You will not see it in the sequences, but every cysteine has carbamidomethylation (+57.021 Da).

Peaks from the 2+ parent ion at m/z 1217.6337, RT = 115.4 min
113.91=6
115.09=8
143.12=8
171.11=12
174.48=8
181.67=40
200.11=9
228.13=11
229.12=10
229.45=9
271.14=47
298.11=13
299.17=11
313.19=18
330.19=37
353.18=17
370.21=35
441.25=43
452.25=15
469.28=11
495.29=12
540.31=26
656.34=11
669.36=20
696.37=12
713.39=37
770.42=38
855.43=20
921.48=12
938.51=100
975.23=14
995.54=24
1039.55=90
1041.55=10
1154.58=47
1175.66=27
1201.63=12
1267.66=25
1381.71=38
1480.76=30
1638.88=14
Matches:
* AAQVAVEEGVVNLDTPAGPPGSTVR | 99%
Modified residues: none; Elemental formula: C104H172N30O37; Explained intensity: 73%; Bonds covered: 14 of 24; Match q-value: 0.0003; Taxon: Mycobacterium tuberculosis; Observed mass: 2433.253 Da; Residues the ladder does not order: A1-Q3, E8-G9, P16-A17, P19-R25
Matched peaks: [(713.39, "y(7)"), (770.42, "y(8)"), (938.51, "y(10)"), (1039.55, "y(11)"), (1154.58, "y(12)"), (1267.66, "y(13)"), (1381.71, "y(14)"), (1480.76, "y(15)"), (271.14, "b(3)"), (370.21, "b(4)"), (441.25, "b(5)"), (540.31, "b(6)"), (669.36, "b(7)"), (855.43, "b(9)"), (696.37, "y(7)-NH3"), (921.48, "y(10)-NH3"), (353.18, "b(4)-NH3"), (115.09, "a(2)"), (143.12, "internal-VA-CO"), (171.11, "internal-VA"), (228.13, "internal-QV"), (229.12, "internal-VE"), (299.17, "internal-AQV"), (313.19, "internal-VVN")]

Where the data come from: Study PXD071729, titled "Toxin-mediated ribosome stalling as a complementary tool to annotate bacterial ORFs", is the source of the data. The sample is from Mycobacterium tuberculosis H37Rv. Protease for the digest: trypsin. Note that the instrument was Orbitrap Eclipse.